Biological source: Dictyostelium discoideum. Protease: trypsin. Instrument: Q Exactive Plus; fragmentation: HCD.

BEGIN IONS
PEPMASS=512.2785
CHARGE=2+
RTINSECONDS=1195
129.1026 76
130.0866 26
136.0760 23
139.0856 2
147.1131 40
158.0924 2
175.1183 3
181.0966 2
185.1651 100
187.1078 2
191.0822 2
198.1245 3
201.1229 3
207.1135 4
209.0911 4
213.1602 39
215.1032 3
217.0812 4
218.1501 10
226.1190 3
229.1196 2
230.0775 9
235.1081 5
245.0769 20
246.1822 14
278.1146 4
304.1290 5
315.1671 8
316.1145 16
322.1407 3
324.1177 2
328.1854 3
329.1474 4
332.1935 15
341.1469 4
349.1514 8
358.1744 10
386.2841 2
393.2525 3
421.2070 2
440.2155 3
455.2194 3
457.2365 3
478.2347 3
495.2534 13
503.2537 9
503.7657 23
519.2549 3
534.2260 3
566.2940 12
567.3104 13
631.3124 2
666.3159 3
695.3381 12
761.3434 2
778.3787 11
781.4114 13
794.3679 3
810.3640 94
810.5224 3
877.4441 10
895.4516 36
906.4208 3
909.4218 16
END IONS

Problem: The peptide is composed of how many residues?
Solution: 9 amino acid residues.

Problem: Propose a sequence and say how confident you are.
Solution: KNDVSSFVK
Est. probability: 0.99

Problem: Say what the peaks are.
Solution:
147.1131 → y1
246.1822 → y2
393.2525 → y3
567.3104 → y5
781.4114 → y7
895.4516 → y8
358.1744 → b3
457.2365 → b4
229.1196 → b4^2
631.3124 → b6
778.3787 → b7
877.4441 → b8
129.1026 → y1-H2O
130.0866 → y1-NH3
226.1190 → b2-NH3
341.1469 → b3-NH3
440.2155 → b4-NH3
761.3434 → b7-NH3
503.7657 → precursor-NH3^2
304.1290 → int SSF-H2O
322.1407 → int SSF
329.1474 → int NDV
421.2070 → int VSSF

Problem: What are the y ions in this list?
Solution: y1, y2, y3, y5, y7 and y8.